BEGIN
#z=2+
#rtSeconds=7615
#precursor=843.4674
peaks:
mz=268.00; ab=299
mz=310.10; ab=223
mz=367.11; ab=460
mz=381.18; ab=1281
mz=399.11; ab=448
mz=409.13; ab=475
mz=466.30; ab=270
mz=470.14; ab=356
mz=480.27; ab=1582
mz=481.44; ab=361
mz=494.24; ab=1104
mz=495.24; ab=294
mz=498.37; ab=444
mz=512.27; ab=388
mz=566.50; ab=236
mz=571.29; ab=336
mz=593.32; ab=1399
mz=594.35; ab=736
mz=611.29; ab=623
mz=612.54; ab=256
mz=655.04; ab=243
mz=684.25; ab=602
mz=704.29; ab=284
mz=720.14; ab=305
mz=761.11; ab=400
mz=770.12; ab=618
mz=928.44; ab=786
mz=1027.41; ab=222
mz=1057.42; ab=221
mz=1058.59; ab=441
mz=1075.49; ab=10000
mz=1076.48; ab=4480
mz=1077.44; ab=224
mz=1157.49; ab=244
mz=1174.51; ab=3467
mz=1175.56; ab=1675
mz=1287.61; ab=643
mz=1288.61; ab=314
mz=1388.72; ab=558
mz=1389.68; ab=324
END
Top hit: LALTIVPFFLTHNAE 0.99
Molecular formula: C81H124N18O21
Monoisotopic mass: 1684.9188 Da
Precursor mass error: +0.8 ppm
Explained intensity: 76%
Backbone bonds with an ion: 7 of 14
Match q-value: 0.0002
Source protein: 26S proteasome regulatory subunit rpn1 (rpn1, P87048)
Neutral mass: 1684.920 Da
Peaks accounted for: 381.18 (b4-H2O), 399.11 (b4), 470.14 (y4), 494.24 (b5-H2O), 512.27 (b5), 571.29 (y5), 593.32 (b6-H2O), 611.29 (b6), 684.25 (y6), 1057.42 (y9-H2O), 1075.49 (y9), 1076.48 (y9 iso1), 1157.49 (y10-NH3), 1174.51 (y10), 1175.56 (y10 iso1), 1287.61 (y11), 1288.61 (y11 iso1), 1388.72 (y12), 1389.68 (y12 iso1)

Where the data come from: The origin of the sample is Schizosaccharomyces pombe OY26. Sample conditions: strain: oy26; material: whole cell lysate; extract: in-gel digest with GluC. Proteolytic enzyme: Glu-C. The fragmentation method was CID, and the measurements were made on LTQ Orbitrap Elite. Low-resolution MS/MS; allow 0.5 m/z on fragment masses.